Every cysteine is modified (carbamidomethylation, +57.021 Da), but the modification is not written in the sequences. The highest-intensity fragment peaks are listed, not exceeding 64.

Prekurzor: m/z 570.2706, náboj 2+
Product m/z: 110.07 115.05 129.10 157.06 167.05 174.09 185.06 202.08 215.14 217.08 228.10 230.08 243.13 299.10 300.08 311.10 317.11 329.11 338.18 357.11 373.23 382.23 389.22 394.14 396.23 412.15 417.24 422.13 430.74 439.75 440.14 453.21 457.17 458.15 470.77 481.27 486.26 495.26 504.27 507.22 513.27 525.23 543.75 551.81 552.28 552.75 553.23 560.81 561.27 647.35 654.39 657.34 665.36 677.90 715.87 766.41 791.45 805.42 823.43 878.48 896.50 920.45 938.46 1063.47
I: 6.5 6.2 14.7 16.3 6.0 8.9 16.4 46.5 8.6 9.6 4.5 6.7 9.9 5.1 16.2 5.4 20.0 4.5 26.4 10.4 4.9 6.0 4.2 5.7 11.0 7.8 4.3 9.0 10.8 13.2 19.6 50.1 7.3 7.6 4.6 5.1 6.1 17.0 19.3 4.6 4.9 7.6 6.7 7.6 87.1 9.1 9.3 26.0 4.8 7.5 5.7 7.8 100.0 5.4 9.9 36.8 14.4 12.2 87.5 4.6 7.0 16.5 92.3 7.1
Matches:
- SNN(+0.98)GTLVDRY, 0.99
PTMs: deamidation on N3
Calculated mass: 1138.5255 Da
Precursor error: +1.0 ppm
Backbone bonds with an ion: 7 of 9
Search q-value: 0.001
From protein: Biotinidase (BTD, P43251)
Location: 201-210
Order taken from the database: S1-N2, R9-Y10
Interpreted peaks: {"174.09": "a2", "185.06": "b2-NH3", "202.08": "b2", "215.14": "internal TL", "230.08": "internal NN(+0.98)", "299.10": "b3-H2O", "300.08": "b3-NH3", "317.11": "b3", "338.18": "y2", "357.11": "b4-NH3", "453.21": "y3", "457.17": "b5-H2O", "458.15": "b5-NH3", "552.28": "y4", "561.27": "parent-H2O^2", "647.35": "y5-H2O", "665.36": "y5", "766.41": "y6", "805.42": "y7-H2O", "823.43": "y7", "920.45": "y8-H2O", "938.46": "y8"}

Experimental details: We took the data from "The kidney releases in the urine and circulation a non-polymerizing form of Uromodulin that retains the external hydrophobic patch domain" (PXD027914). The material is from Homo sapiens. Conditions of this sample: method: Orbitrap Fusion Lumos, chymotrypsin digest, EThcD. The peptides come from proteins digested with chymotrypsin. MS2 fragmentation method: HCD.